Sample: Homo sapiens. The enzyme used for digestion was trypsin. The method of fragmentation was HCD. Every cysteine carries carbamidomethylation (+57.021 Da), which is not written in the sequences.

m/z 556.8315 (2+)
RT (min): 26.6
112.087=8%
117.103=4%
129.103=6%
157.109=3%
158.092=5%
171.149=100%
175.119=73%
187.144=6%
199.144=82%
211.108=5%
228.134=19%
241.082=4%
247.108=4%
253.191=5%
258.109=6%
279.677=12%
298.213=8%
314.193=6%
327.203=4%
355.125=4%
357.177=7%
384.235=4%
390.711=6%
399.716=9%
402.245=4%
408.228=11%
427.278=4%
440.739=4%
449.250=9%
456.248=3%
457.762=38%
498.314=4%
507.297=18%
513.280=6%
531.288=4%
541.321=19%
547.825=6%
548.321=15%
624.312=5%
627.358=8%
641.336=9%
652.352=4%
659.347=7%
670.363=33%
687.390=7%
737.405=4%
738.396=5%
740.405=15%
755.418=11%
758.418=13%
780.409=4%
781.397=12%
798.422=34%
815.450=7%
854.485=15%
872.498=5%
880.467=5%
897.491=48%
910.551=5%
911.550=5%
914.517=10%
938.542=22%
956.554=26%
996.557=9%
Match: VVVQENLRR (confidence 0.99)
Mods: none
Molecular formula: C47H85N17O14
Precursor mass error: +2.0 ppm
Cleavages seen: 6 of 8
From protein: Purine nucleoside phosphorylase LACC1 (LACC1, Q8IV20)
Taxon: Homo sapiens
Annotation: 112.087: immonium R-NH3, 157.109: y1-H2O, 158.092: y1-NH3, 171.149: a2, 175.119: y1, 199.144: b2, 228.134: VQ internal, 258.109: QE internal, 279.677: y4++, 298.213: b3, 314.193: y2-NH3, 327.203: VVQ internal, 357.177: VQE internal, 384.235: NLR internal, 399.716: y6-NH3++, 408.228: y6++, 427.278: y3-NH3, 449.250: y7-NH3++, 456.248: VVQE internal, 457.762: y7++, 507.297: y8++, 513.280: ENLR internal, 541.321: y4-NH3, 547.825: precursor-H2O++, 548.321: precursor-NH3++, 670.363: y5-NH3, 687.390: y5, 798.422: y6-NH3, 815.450: y6, 897.491: y7-NH3, 910.551: a8, 911.550: a8 iso1, 914.517: y7, 938.542: b8, 996.557: y8-NH3